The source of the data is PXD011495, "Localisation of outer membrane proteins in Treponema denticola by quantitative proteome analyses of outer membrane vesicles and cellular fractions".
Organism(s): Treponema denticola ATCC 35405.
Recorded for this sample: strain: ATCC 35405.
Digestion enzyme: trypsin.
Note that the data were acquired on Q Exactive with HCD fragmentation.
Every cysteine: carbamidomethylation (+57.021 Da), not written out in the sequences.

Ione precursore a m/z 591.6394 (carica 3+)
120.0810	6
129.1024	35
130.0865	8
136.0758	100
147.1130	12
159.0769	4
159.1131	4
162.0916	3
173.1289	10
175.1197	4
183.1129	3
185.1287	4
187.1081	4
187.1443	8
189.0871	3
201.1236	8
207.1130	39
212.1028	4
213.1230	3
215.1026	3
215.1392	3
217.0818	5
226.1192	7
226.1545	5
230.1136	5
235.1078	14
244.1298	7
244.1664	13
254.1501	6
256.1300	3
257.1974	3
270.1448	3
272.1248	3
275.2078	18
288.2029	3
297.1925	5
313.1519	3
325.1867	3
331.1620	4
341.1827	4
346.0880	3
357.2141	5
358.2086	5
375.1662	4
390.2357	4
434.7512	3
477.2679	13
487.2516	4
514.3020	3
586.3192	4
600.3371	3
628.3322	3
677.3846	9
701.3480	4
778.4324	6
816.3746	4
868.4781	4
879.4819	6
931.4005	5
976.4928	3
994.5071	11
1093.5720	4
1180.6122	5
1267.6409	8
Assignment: YAGTISSVDTTSISDKK (90%)
Modified residues: none | Chemical formula: C75H125N19O30 | Monoisotopic mass: 1771.8840 Da | Bonds covered: 12 of 16 | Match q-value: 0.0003 | Protein match: Antigen, putative (TDE_2699, Q73J77) | Neutral mass: 1771.896 Da
Peak annotations: y1-18 (129.1024), y1-17 (130.0865), imm. Y (136.0758), y1 (147.1130), internal GT (159.0769), internal IS-28 (173.1289), internal IS-18 (183.1129), y3-17^2 (187.1081), internal TI-28 (187.1443), internal TS (189.0871), internal IS (201.1236), a2 (207.1130), internal AGT-18 (212.1028), internal VD (215.1026), internal TI (215.1392), internal DT (217.0818), internal AGT (230.1136), b2 (235.1078), internal DK (244.1298), y2-18 (257.1974), y2 (275.2078), internal SDK-18 (313.1519), internal SDK (331.1620), b4-18 (375.1662), y3 (390.2357), y4 (477.2679), y6 (677.3846), y7 (778.4324), y8 (879.4819), y9-18 (976.4928), y9 (994.5071), y10 (1093.5720), y11 (1180.6122), y12 (1267.6409)
Further peaks fit a co-eluting peptide: IDKVDGITDDDVENPK (3+, m/z 591.63): y2 (244.1664), b3 (357.2141), y3 (358.2086), y4 (487.2516), y5 (586.3192), b6 (628.3322), y6 (701.3480), y7 (816.3746), y8 (931.4005)